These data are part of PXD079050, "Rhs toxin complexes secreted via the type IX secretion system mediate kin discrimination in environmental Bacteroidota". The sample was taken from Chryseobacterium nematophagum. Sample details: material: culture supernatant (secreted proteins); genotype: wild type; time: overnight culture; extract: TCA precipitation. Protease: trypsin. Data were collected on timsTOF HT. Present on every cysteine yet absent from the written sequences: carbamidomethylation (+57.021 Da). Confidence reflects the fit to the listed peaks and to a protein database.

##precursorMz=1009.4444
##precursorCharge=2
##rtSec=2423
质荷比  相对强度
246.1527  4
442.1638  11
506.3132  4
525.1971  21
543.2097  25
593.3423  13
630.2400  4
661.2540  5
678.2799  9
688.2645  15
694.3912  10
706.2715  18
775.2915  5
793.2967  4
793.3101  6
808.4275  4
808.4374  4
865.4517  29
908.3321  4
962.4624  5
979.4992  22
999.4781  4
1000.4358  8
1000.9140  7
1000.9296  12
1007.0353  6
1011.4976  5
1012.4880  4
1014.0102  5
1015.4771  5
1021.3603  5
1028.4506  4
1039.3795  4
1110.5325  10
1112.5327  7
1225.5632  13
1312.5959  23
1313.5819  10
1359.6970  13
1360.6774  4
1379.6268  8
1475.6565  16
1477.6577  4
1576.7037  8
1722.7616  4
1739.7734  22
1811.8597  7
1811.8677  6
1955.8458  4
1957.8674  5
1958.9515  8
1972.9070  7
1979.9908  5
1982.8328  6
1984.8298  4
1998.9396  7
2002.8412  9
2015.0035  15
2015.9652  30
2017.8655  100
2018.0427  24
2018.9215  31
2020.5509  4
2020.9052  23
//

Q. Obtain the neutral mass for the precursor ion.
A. The calculation (m/z − 1.00728) × 2 returns 2016.874 Da.

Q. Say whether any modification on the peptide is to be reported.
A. No modifications to list.

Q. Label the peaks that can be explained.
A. 246.1527 y2 +AR; 506.3132 y4 +FI; 593.3423 y5 +S; 694.3912 y6 +T; 808.4275 y7 +N; 865.4517 y8 +G; 979.4992 y9 +N; 1110.5325 y10 +M; 1225.5632 y11 +D; 1312.5959 y12 +S; 1475.6565 y13 +Y; 1576.7037 y14 +T; 1739.7734 y15 +Y; 442.1638 b3 +YDY; 543.2097 b4 +T; 706.2715 b5 +Y; 793.3101 b6 +S; 908.3321 b7 +D; 1039.3795 b8 +M; 962.4624 y9-NH3; 1722.7616 y15-NH3; 525.1971 b4-H2O; 688.2645 b5-H2O; 775.2915 b6-H2O; 1021.3603 b8-H2O; 678.2799 a5; 1000.4358 p-H2O++; 1000.9140 p-NH3++; 2017.8655 p; 1000.9296 p-H2O++ isotope

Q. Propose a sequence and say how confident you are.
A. YDYTYSDMNGNTSFIAR [0.99]

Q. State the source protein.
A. T9SS C-terminal target domain-containing protein (D1632_09290, A0A3M7LDS2), residues 293 to 309.

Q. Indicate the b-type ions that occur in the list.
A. b3, b4, b5, b6, b7 and b8.

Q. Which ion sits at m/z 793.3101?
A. For m/z 793.3101, the assignment is b6: the first 6 residues (YDYTYS), charge 1+.